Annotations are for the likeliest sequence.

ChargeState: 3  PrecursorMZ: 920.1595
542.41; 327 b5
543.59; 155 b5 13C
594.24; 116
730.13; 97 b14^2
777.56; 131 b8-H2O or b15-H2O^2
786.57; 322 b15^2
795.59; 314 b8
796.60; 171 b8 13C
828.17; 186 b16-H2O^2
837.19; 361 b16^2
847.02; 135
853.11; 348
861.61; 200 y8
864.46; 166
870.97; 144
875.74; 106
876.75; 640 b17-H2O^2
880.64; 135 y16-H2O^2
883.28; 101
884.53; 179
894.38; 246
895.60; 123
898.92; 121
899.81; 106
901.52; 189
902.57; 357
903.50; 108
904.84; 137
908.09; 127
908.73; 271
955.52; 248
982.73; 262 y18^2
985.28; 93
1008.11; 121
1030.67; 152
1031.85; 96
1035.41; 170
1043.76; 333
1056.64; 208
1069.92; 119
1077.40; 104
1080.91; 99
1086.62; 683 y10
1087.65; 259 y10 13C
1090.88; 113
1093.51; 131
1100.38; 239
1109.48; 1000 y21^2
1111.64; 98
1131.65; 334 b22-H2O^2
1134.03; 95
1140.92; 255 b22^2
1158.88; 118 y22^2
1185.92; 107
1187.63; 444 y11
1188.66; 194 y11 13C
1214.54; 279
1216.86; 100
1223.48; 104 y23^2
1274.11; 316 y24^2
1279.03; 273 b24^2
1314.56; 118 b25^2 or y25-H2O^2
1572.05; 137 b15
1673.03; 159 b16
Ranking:
#1 IVTEVPGVVSVTYNITPKPPSTM[Oxidation]EAI [99%]
Monoisotopic mass: 2757.4510 Da
Precursor mass error: +2.0 ppm
Share of listed intensity explained: 56%
Precursor neutral mass: 2757.457 Da
Order taken from the database: I1-V2, P6-V8, V9-N14, P17-K18, P19-T22, M23-E24, A25-I26

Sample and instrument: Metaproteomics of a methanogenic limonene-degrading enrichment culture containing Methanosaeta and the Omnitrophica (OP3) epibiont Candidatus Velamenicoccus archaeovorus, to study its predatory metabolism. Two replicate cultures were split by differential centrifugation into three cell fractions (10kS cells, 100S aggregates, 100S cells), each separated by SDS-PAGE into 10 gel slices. Proteolytic enzyme: trypsin. Instrument: LTQ Orbitrap Velos, CID. Low-resolution MS/MS; allow 0.5 m/z on fragment masses.